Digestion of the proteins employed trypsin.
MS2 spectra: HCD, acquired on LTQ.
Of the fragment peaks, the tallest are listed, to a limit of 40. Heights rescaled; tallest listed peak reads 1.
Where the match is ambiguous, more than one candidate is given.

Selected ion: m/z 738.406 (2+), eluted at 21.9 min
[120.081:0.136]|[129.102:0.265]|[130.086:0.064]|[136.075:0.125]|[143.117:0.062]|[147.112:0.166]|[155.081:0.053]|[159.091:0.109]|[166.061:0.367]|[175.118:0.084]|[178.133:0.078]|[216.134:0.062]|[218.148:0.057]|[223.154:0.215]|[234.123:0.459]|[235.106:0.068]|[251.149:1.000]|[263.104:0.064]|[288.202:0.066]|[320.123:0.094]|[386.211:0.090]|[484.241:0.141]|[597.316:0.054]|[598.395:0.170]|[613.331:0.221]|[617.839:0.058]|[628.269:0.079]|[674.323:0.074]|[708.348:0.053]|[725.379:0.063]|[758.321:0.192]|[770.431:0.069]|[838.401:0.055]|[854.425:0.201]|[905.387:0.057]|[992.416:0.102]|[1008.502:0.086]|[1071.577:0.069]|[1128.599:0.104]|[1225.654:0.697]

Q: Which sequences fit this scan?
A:
1. LHPGGPFD(+57.02)PLGLAK (90%)

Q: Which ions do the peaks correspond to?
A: 147.112 is y1, 218.148 is y2, 598.395 is y6, 770.431 is y7, 1071.577 is y10, 1128.599 is y11, 1225.654 is y12, 613.331 is y12^2, 251.149 is b2, 129.102 is y1-18, 130.086 is y1-17, 223.154 is a2, 155.081 is int(PG), 320.123 is int(FD(+57.02)), 628.269 is int(PGGPFD(+57.02)), 120.081 is F immonium